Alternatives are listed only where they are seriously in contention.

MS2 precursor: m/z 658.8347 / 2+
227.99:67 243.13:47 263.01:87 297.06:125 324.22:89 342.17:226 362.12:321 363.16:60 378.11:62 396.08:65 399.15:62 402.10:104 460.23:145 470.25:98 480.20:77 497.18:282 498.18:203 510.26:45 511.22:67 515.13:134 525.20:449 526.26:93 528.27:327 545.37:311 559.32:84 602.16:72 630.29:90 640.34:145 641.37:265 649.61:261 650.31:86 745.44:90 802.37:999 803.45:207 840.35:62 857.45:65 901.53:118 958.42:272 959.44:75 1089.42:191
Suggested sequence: INMGVGDAVQNAK (confident, 99%)
Modifications: none
Calculated monoisotopic mass: 1315.6554 Da
Precursor mass error: -0.4 ppm
Intensity explained: 59%
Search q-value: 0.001
Precursor neutral mass: 1315.655 Da
Specificity: one end was not made by the enzyme
Ion assignments: b2 227.99, b3-NH3 342.17, b4-NH3 399.15, y8^2 402.10, y4 460.23, b5-H2O 497.18, b5 515.13, y11^2 545.37, y5 559.32, y12^2 602.16, y6 630.29, p-H2O^2 649.61, y7 745.44, y8 802.37, y8 iso1 803.45, b9-NH3 840.35, b9 857.45, y9 901.53, y10 958.42, y10 iso1 959.44, y11 1089.42

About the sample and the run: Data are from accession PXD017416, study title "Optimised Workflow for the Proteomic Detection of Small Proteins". The sample: organism: Bacillus subtilis; strain: 168 trp+; material: cells; extract: Arg-C digest; method: LTQ Orbitrap Elite, CID. MS/MS fragmentation: CID. Expect fragment mass errors of up to 0.5 m/z.